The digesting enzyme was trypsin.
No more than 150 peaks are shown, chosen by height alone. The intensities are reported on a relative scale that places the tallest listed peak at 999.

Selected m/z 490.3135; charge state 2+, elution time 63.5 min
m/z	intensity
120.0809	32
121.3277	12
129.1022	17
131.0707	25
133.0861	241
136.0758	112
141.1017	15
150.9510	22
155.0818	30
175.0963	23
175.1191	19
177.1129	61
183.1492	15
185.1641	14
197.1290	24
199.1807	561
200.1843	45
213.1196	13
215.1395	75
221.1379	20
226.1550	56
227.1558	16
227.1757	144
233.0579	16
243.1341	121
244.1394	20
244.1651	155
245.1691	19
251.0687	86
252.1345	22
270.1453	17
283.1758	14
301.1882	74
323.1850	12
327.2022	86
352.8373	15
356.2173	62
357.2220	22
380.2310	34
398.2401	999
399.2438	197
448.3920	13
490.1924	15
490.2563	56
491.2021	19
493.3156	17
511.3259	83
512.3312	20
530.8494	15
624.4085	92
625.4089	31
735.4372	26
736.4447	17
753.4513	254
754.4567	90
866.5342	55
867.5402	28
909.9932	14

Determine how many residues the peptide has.
Residues: 9.

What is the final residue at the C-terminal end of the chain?
Lysine, K.

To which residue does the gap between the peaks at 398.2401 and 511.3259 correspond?
A residue mass of 113.0841, that of leucine or isoleucine (L/I), matches the observed gap of 113.0858.

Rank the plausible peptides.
{"LLEIIPGPK": 0.99}

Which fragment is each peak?
244.1651 -> y2 | 301.1882 -> y3 | 398.2401 -> y4 | 511.3259 -> y5 | 624.4085 -> y6 | 753.4513 -> y7 | 866.5342 -> y8 | 227.1757 -> b2 | 356.2173 -> b3 | 129.1022 -> y1-H2O | 226.1550 -> y2-H2O | 283.1758 -> y3-H2O | 380.2310 -> y4-H2O | 735.4372 -> y7-H2O | 199.1807 -> a2 | 155.0818 -> int PG | 215.1395 -> int LE-CO | 243.1341 -> int LE | 252.1345 -> int PGP | 200.1843 -> a2 M+1 | 227.1558 -> y2-H2O M+1 | 244.1394 -> int LE M+1 | 245.1691 -> y2 M+1 | 357.2220 -> b3 M+1 | 399.2438 -> y4 M+1 | 512.3312 -> y5 M+1 | 625.4089 -> y6 M+1 | 736.4447 -> y7-H2O M+1 | 754.4567 -> y7 M+1 | 867.5402 -> y8 M+1

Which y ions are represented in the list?
y2, y3, y4, y5, y6, y7 and y8.

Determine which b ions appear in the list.
b2 and b3.